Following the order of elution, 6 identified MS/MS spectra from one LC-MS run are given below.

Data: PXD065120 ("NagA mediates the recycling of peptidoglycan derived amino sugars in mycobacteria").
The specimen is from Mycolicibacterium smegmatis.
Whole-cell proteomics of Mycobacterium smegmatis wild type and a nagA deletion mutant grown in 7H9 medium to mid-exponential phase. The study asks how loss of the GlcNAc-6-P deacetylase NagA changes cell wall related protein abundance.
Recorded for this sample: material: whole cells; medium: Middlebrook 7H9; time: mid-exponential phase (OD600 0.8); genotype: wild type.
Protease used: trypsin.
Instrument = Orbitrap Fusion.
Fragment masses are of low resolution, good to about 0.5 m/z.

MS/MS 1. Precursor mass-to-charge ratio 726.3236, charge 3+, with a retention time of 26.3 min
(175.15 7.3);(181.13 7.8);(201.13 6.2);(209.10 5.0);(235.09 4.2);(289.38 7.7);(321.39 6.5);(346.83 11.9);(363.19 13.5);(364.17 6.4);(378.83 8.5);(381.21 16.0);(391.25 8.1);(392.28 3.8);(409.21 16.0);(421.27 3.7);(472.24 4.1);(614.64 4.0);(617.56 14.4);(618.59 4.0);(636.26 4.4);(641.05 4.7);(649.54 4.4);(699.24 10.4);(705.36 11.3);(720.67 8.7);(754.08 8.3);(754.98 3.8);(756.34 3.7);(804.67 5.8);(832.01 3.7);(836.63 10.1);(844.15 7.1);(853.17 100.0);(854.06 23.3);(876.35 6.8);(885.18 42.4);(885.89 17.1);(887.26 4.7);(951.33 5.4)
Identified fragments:
mz,ion
175.15,y1
321.39,y4²⁺
756.34,y5
378.83,y5²⁺
649.54,y10²⁺
836.63,y14²⁺
885.18,y15²⁺
201.13,b2
409.21,b4
951.33,y7-NH3
391.25,b4-H2O
381.21,a4
720.67,precursor-H2O³⁺
Leading candidate: EAAHPTTGDESLPDDRYM[+15.9949]R - 0.90
Formula: C89H137N27O35S; Precursor error: -0.1 ppm; Backbone bonds with an ion: 7 of 18; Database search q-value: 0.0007; Order taken from the database: E1-A2, A3-H4, T6-D9, E10-D14, R16-M18

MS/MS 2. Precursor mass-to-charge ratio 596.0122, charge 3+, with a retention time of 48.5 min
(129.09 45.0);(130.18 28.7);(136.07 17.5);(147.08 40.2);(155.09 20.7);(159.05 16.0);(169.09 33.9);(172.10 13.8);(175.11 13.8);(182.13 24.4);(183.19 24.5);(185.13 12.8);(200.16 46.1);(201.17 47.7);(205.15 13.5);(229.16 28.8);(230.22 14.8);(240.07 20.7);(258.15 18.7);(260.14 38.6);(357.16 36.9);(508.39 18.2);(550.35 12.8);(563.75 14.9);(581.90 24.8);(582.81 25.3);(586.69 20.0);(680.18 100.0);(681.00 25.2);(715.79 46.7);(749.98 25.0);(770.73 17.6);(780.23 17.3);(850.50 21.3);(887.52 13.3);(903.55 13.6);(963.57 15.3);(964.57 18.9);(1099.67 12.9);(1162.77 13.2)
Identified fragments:
mz,ion
147.08,y1
260.14,y2
1162.77,y11
581.90,y11²⁺
680.18,y13²⁺
715.79,y14²⁺
229.16,b2
357.16,b3
129.09,y1-H2O
201.17,a2
Leading candidate: VEQAPVPRPGPGEVLLK - 0.90
Formula: C81H136N22O23; Precursor error: -0.1 ppm; Backbone bonds with an ion: 6 of 16; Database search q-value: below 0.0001; Order taken from the database: V1-E2, P5-V6, P7-L15

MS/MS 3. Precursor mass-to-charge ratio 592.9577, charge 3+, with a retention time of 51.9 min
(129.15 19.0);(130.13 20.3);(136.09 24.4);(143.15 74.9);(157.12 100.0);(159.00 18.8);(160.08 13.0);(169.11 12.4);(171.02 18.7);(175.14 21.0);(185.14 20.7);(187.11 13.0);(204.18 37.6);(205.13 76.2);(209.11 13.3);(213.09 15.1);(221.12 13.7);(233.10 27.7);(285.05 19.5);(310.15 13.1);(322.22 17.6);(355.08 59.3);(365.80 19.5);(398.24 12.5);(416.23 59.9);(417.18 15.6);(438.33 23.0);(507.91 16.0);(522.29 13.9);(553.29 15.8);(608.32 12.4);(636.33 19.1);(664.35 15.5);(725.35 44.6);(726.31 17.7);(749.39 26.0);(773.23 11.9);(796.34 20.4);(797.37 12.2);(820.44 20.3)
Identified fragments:
mz,ion
204.18,y2
416.23,y4
725.35,y7
796.34,y8
773.23,y15²⁺
233.10,b2
129.15,y1-H2O
130.13,y1-NH3
187.11,y2-NH3
398.24,y4-H2O
205.13,a2
417.18,y4 iso1
726.31,y7 iso1
797.37,y8 iso1
Leading candidate: TMAENLAHIAPPDPDGK - 0.90
Formula: C76H121N21O26S; Precursor error: +0.0 ppm; Backbone bonds with an ion: 5 of 16; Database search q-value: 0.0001; Order taken from the database: T1-M2, A3-I9, P11-D13, P14-D15, G16-K17

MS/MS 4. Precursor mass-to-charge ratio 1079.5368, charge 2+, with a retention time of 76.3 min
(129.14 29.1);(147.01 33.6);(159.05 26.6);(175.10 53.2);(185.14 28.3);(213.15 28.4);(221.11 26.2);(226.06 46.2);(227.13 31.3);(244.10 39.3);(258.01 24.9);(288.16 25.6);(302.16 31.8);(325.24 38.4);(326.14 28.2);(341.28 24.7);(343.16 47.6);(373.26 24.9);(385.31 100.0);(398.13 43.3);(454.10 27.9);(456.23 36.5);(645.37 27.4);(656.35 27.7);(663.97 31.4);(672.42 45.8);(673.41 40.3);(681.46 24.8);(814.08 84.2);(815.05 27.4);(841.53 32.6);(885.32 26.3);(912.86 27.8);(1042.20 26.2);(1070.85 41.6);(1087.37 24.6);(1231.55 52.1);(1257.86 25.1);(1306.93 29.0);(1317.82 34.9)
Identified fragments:
mz,ion
175.10,y1
288.16,y2
385.31,y3
1231.55,y11
244.10,b2
343.16,b3
456.23,b4
226.06,b2-H2O
325.24,b3-H2O
672.42,b6 or y6
1070.85,precursor-H2O²⁺
Leading candidate: DKVLDTPSAPEVSFGDDPLR - 0.90
Formula: C94H148N24O34; Precursor error: +0.0 ppm; Backbone bonds with an ion: 7 of 19; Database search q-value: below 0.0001; Order taken from the database: D1-K2, D5-A9, P10-D17

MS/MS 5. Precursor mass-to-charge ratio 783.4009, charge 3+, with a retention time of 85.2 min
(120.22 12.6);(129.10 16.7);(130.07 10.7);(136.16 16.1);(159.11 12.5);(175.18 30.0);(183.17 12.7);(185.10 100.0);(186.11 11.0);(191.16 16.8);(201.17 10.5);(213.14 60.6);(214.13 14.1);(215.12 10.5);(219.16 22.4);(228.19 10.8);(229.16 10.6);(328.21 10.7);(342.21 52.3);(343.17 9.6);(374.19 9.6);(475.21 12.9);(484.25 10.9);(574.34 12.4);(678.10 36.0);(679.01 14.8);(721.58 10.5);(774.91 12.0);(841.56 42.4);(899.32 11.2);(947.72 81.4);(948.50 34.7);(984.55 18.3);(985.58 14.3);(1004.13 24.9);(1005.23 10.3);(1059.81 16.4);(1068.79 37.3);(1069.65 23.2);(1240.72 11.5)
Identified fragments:
mz,ion
175.18,y1
374.19,y3
475.21,y4
574.34,y5
678.10,y12²⁺
841.56,y15²⁺
899.32,y16²⁺
947.72,y17²⁺
1004.13,y18²⁺
1068.79,y19²⁺
213.14,b2
342.21,b3
228.19,b4²⁺
774.91,y14-H2O²⁺
185.10,a2
120.22,imm. F
Leading candidate: LVELPDDPDRAAFSTFVTAQR - 0.99
Formula: C104H162N28O34; Precursor error: +0.0 ppm; Backbone bonds with an ion: 10 of 20; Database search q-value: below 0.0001; Order taken from the database: L1-V2, D7-D9, R10-F16, A19-Q20

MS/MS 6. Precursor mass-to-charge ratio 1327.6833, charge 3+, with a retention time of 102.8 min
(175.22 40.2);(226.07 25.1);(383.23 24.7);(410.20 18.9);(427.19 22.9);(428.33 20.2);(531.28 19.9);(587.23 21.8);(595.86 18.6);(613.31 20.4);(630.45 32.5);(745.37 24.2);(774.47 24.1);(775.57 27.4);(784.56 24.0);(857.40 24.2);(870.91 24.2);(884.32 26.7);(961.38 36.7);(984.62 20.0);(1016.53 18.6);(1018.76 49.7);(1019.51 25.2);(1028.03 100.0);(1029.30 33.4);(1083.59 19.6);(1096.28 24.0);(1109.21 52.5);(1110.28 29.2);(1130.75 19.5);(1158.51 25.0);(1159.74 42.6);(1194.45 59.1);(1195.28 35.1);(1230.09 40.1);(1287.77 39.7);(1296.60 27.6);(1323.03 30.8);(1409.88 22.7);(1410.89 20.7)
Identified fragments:
mz,ion
175.22,y1
531.28,y5
630.45,y6
984.62,y9
1083.59,y10
1409.88,y13
774.47,b6
1016.53,b8
884.32,b15²⁺
1109.21,b19²⁺
1158.51,b20²⁺
1194.45,b21²⁺
1230.09,b22²⁺
613.31,y6-NH3
1018.76,b18-H2O²⁺
1410.89,y13 iso1
Leading candidate: RYPELDLELITDHGNTADYVAANPQTVQLIVVGAER - 0.90
Formula: C175H278N48O58; Precursor error: +0.0 ppm; Backbone bonds with an ion: 13 of 35; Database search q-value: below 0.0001; Order taken from the database: R1-D6, L7-E8, L9-N15, T16-Y19, P24-T26, Q28-I30, V32-E35